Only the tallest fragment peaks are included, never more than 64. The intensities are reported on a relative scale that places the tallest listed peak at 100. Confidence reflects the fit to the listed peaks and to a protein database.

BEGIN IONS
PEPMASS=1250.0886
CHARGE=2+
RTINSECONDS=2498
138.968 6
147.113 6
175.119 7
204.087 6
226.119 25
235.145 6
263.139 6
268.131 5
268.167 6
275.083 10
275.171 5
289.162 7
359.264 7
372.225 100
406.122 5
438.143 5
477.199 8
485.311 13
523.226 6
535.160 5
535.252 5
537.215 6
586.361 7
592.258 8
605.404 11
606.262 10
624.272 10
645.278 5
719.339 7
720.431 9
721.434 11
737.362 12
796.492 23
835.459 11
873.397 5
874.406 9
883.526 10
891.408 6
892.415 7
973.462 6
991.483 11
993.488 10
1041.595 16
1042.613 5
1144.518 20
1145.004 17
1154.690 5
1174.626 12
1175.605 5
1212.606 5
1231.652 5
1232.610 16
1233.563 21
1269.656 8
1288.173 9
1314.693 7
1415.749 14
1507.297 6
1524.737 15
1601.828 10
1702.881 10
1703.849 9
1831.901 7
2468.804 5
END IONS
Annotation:
ion	m/z
y1	147.113
a2	235.145
b2	263.139
y2	275.171
y3	372.225
internal C(+57.02)NM	406.122
internal YC(+57.02)N	438.143
y4	485.311
b4	537.215
y5	586.361
y7	796.492
y8	883.526
y18-NH3++	973.462
y10	1041.595
y11	1154.690
y12	1314.693
y13	1415.749
y15	1601.828
y16	1702.881
y17	1831.901
Proposed sequence: VYC(+57.02)NMETGETC(+57.02)ISASPLTIPQK
Reliability: 99%
Chemical formula: C105H171N27O37S3 | Calculated monoisotopic mass: 2498.1491 Da | Share of listed intensity explained: 40% | Bonds covered: 16 of 21 | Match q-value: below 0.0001 | Source protein: Collagen type III alpha 1 chain (COL3A1, Q08E14) | Location: 1292-1313 | Organism: Bos taurus | Observed mass: 2498.163 Da | Residues whose order the peaks leave open: V1-Y2, C3-N4, G8-E9, S13-A14, P16-L17

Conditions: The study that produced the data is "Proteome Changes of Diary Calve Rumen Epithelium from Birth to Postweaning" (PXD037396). The sample analysed here came from Bos taurus. Sample details: strain: Holstein; material: rumen epithelium. Digestion of the proteins employed trypsin. Mass spectrometer: Q Exactive HF. Fragmentation method: HCD.